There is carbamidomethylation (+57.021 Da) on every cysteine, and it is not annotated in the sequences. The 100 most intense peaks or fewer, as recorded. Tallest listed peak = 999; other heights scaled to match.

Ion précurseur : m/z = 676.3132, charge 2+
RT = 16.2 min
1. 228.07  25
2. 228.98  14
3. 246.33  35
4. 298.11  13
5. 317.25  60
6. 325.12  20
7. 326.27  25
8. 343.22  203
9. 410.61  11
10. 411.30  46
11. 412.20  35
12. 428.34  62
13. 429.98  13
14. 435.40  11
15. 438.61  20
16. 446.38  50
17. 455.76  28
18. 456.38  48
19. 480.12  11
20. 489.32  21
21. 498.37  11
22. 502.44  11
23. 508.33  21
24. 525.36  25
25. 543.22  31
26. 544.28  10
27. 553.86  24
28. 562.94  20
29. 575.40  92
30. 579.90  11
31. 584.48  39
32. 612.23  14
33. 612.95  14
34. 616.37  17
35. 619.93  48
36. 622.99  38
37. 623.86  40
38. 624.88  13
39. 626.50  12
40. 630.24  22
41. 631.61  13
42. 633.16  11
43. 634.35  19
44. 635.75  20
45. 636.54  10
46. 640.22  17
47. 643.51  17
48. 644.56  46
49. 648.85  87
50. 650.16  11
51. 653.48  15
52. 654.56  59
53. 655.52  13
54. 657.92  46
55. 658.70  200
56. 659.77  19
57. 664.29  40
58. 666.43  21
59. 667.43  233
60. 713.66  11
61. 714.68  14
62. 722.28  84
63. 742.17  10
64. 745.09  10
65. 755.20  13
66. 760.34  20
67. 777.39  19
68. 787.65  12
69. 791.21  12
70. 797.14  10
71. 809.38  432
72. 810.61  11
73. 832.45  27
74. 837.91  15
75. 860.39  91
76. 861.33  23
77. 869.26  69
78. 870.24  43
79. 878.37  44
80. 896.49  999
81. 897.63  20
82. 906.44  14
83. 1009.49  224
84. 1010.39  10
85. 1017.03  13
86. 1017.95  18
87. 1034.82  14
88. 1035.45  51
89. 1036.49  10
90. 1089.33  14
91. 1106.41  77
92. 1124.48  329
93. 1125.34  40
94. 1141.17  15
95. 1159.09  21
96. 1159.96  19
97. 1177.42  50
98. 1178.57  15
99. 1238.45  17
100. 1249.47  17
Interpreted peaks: b2 (228.07), y2 (246.33), y3 (317.25), b3-H2O (325.12), b3-NH3 (326.27), b3 (343.22), y4 (446.38), b4 (456.38), b5-H2O (525.36), b5 (543.22), b5 M+1 (544.28), y5 (575.40), y11^2 (619.93), b6 (630.24), p-H2O^2 (667.43), y6 (722.28), y7 (809.38), y8 (896.49), y8 M+1 (897.63), y9 (1009.49), y9 M+1 (1010.39), b9 (1035.45), b9 M+1 (1036.49), y10 (1124.48), y10 M+1 (1125.34), b11 (1177.42), b11 M+1 (1178.57)
Sequence: INDLSSM[+15.9949]EEAAR - almost certain
Error: +2.4 ppm; Share of listed intensity explained: 62%; Species: Anaerotignum neopropionicum; Order not shown by the fragments: none

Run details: Species listed for the study: Acetobacterium wieringae and Anaerotignum neopropionicum DSM 3847. Recorded for this sample: strain: Acetobacterium wieringae strain JM + Anaerotignum neopropionicum DSM 3847; material: cell pellet; treatment: carbon monoxide with 20 mM acetate; medium: basal medium with 1 mM formate, 0.1 g/L yeast extract, 20 mM acetate, CO/N2/CO2 (50:30:20) headspace; time: day 15; extract: SDS lysate, in-gel trypsin digest; fraction: gel slice 2. Proteolytic enzyme: trypsin. Spectra were acquired by CID fragmentation; the instrument was LTQ Orbitrap. Fragment masses are of low resolution, good to about 0.5 m/z.